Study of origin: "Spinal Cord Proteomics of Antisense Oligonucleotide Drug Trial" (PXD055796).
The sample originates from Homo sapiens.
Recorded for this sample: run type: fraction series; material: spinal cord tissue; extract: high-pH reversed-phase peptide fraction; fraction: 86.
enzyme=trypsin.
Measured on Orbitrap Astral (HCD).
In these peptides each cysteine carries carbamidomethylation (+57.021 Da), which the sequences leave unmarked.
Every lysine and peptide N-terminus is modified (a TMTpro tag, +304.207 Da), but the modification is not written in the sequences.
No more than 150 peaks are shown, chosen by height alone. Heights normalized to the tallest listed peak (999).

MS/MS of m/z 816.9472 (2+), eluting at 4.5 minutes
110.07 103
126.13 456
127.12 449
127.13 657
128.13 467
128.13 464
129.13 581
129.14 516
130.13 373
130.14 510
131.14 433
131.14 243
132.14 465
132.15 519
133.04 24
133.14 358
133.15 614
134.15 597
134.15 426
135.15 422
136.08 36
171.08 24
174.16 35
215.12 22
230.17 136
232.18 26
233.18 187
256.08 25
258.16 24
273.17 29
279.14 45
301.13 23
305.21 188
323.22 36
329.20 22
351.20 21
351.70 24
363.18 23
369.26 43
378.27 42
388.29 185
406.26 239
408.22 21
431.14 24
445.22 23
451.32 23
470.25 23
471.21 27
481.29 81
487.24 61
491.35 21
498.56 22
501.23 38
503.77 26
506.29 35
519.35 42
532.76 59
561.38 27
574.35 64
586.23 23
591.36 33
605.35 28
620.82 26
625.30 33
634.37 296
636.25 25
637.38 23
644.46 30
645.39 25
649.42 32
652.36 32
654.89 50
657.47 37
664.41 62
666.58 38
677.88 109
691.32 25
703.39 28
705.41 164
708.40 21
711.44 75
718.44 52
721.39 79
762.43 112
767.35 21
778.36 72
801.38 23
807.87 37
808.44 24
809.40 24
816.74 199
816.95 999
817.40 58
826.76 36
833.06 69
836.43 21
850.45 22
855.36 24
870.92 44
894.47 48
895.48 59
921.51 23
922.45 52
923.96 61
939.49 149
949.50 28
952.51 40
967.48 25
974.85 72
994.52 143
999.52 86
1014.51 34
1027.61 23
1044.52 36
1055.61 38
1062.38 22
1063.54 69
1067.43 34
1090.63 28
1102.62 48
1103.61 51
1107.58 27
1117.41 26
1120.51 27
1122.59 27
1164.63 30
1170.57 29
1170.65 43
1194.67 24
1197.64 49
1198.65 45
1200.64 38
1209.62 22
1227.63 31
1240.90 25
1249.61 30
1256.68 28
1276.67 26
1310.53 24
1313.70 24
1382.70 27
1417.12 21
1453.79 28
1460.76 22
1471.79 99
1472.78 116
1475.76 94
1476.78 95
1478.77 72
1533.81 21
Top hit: TIDAGCKPY - 99%
PTMs: only the fixed ones; Calculated mass: 1631.8838 Da; Precursor error: -2.4 ppm; Intensity explained: 69%; Bonds covered: 7 of 8; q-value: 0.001; Protein's organism: Homo sapiens; Observed mass: 1631.880 Da; Stretches of unproven order: P8-Y9
Ion assignments: 816.95 p^2+, 127.13 reporter ion, 133.15 reporter ion, 134.15 reporter ion, 129.13 reporter ion, 132.15 reporter ion, 129.14 reporter ion, 130.14 reporter ion, 128.13 reporter ion, 132.14 reporter ion, 128.13 reporter ion, 126.13 reporter ion, 127.12 reporter ion, 131.14 reporter ion, 134.15 reporter ion, 135.15 reporter ion, 130.13 reporter ion, 133.14 reporter ion, 634.37 b3, 131.14 reporter ion, 406.26 b1, 305.21 tag ion, 705.41 b4, 762.43 b5, 677.88 b7^2+, 999.52 y6, 721.39 internal-AGCK, 711.44 y3, 922.45 b6, 279.14 y2, 378.27 a1, 519.35 b2, 136.08 immonium Y, 1227.63 y8, 808.44 p-NH3^2+, 133.04 immonium C(cam), 1209.62 y8-H2O, 491.35 a2